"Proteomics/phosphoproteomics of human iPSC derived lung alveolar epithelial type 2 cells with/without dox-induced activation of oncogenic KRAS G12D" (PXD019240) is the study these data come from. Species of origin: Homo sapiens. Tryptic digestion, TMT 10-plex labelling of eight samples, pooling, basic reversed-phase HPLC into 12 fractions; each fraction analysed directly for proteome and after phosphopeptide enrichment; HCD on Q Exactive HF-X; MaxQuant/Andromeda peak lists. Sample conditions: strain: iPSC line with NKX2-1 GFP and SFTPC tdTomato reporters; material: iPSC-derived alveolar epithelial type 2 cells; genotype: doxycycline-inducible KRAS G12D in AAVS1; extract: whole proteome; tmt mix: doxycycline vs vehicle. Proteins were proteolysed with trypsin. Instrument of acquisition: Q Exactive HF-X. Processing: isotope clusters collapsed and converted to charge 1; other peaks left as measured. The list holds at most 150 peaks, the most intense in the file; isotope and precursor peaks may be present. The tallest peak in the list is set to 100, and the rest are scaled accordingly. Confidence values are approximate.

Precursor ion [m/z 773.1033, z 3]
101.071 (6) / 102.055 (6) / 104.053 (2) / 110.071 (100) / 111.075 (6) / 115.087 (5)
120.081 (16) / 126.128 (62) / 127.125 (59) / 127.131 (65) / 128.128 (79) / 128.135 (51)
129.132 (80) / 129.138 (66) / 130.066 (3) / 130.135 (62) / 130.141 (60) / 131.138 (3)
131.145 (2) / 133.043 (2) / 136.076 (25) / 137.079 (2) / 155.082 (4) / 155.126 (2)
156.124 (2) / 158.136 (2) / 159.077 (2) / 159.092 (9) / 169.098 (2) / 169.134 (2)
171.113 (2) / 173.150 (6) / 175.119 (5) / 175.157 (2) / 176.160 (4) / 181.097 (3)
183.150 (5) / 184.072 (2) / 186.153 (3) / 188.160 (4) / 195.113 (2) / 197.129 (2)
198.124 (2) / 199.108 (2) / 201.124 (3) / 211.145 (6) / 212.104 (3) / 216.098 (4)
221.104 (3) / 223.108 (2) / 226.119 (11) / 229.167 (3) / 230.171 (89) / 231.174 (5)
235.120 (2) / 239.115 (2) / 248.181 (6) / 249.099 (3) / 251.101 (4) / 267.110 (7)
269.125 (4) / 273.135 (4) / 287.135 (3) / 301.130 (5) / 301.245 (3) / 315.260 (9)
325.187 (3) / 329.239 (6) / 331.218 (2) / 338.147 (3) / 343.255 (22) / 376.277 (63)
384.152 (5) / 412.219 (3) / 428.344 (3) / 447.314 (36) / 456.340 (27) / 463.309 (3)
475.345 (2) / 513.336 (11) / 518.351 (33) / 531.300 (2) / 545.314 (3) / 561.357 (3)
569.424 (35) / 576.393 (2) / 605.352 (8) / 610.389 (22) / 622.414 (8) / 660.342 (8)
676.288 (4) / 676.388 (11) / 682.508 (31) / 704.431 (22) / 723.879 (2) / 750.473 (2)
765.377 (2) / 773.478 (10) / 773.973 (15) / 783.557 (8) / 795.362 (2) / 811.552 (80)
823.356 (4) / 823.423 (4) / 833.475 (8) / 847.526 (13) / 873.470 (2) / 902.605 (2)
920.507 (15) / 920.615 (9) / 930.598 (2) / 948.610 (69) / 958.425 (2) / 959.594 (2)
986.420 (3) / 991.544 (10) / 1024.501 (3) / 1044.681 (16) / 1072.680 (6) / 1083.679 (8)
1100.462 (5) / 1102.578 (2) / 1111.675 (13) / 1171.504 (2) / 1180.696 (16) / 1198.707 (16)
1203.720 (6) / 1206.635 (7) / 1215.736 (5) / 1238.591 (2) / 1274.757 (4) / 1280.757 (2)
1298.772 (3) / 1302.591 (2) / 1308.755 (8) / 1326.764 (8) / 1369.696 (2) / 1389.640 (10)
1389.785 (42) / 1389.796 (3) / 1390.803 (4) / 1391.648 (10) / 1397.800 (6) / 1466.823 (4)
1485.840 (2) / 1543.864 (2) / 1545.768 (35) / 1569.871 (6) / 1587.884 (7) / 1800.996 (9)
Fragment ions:
Imm-Q: 101.071
Imm-E: 102.055
Imm-H: 110.071
Imm-H M+1: 111.075
reporter: 126.128
reporter: 127.125
reporter: 127.131
reporter: 128.128
reporter: 128.135
reporter: 129.132
reporter: 129.138
reporter: 130.135
reporter: 130.141
reporter: 131.138
reporter: 131.145
Imm-Y: 136.076
Imm-Y M+1: 137.079
internal AS: 159.077
Imm-W: 159.092
internal SQ: 216.098
internal YS-CO: 223.108
intact tag: 230.171
intact tag M+1: 231.174
internal EH-CO: 239.115
internal EH-H2O: 249.099
internal YS: 251.101
internal EH: 267.110
internal SQA-H2O: 269.125
internal HY-CO: 273.135
internal SQA: 287.135
internal HY: 301.130
a1: 315.260
b1: 343.255
y1: 376.277
a2: 428.344
y2: 447.314
b2: 456.340
y3: 518.351
b3: 569.424
b4: 682.508
y4: 704.431
a5: 783.557
b5: 811.552
y5: 833.475
y6: 920.507
a6: 920.615
b6-H2O: 930.598
b6: 948.610
y7: 991.544
a7: 1083.679
y8-NH3: 1102.578
b7: 1111.675
b8-H2O: 1180.696
b8: 1198.707
y9: 1206.635
a9: 1298.772
b9-H2O: 1308.755
b9: 1326.764
y10: 1369.696
b10: 1397.800
b11-H2O: 1466.823
ID: [TMT6plex]-LIILEHYSQASEWAAK[TMT6plex], 99%
PTMs: a TMT 6/10/11-plex tag on the N-terminus and a TMT 6/10/11-plex tag on K16
Formula: C102[13C]8H171N23[15N]2O29
Cleavages seen: 15 of 15
Source protein: Glucosamine-6-phosphate deaminase 1 (GNPDA1, P46926)
Protein positions: 3-18
Protein's organism: Homo sapiens
Measured neutral mass: 2316.288 Da